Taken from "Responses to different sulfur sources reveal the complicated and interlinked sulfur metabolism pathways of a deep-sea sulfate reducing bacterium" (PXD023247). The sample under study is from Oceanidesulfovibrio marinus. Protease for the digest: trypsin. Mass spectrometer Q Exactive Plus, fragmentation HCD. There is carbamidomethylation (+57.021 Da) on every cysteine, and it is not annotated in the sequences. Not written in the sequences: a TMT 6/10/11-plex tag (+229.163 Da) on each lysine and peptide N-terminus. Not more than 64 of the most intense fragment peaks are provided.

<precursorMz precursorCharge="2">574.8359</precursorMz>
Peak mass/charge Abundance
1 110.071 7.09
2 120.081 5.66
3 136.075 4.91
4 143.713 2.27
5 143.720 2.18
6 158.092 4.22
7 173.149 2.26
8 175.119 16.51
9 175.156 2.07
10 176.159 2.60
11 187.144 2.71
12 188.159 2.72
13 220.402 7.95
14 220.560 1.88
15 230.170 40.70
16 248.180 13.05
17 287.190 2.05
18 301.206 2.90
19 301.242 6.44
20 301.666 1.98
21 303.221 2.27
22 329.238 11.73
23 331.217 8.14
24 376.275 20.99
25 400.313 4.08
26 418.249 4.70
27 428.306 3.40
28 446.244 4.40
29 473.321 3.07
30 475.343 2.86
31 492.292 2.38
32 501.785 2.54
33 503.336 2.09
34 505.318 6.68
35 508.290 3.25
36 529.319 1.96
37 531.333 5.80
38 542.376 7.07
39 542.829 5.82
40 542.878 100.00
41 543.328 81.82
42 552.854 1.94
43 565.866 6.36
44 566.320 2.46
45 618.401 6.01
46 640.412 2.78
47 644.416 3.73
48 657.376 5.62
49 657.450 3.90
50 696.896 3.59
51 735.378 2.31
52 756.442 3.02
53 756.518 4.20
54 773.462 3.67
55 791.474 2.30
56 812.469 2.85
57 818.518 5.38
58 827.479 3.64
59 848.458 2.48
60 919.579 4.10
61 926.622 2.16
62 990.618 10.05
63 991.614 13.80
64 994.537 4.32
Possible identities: {"ALGGEVAFR": "90%"}
Modified residues: only the fixed ones
Chemical formula: C49[13C]4H86N13[15N]O14
Matched intensity: 18%
Bonds covered: 6 of 8
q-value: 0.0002
Taxon: Oceanidesulfovibrio marinus
Precursor neutral mass: 1147.657 Da
Order taken from the database: G3-E5
Annotation:
* 230.170 = cleaved tag
* 175.119 = y1
* 120.081 = F immonium
* 657.376 = b5
* 158.092 = y1-NH3
* 827.479 = b7
* 756.442 = b6
* 301.206 = b1
* 848.458 = y8
* 566.320 = parent-NH3²⁺
* 492.292 = y4
* 735.378 = y7